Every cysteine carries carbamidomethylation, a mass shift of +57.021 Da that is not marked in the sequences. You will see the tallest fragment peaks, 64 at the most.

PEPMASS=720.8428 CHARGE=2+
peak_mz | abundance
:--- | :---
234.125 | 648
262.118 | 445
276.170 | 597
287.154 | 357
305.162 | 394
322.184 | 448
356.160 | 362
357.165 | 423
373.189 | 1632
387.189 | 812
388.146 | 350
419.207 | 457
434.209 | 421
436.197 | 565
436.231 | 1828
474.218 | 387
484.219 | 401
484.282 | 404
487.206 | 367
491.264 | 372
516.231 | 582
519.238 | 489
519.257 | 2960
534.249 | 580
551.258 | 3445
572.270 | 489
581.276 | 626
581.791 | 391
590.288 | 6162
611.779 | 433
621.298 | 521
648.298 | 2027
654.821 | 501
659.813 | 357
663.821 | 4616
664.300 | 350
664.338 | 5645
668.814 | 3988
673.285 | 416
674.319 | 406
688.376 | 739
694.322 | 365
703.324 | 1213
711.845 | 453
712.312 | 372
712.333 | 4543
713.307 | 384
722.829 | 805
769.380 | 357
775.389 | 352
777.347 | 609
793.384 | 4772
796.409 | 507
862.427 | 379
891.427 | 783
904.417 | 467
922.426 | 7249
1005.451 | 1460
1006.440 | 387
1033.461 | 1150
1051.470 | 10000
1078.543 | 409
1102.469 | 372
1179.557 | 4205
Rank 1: NFKEEEIDNFR (confidence 99%)
Mods: none
Chemical formula: C63H93N17O22
Mass error: +2.0 ppm
Intensity explained: 77%
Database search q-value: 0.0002
Measured neutral mass: 1439.671 Da
Interpreted peaks: {"a(2)": 234.125, "b(2)": 262.118, "int. FK": 276.170, "y(2)-NH3": 305.162, "y(2)": 322.184, "b(3)-NH3": 373.189, "int. KEE": 387.189, "y(3)-NH3": 419.207, "y(3)": 436.231, "int. EEID": 487.206, "a(4)": 491.264, "int. KEEE": 516.231, "b(4)": 519.257, "y(4)": 551.258, "y(9)-H2O^2": 581.276, "y(9)^2": 590.288, "b(5)": 648.298, "y(10)^2": 663.821, "y(5)": 664.338, "p-NH3^2": 712.333, "b(6)": 777.347, "y(6)": 793.384, "y(7)-H2O": 904.417, "y(7)": 922.426, "b(8)": 1005.451, "y(8)-H2O": 1033.461, "y(8)": 1051.470, "b(9)-NH3": 1102.469, "y(9)": 1179.557}

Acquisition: Sample: Adineta vaga. The sample: material: whole animal soluble protein extract. The proteins were cleaved with trypsin. Spectra from timsTOF Pro.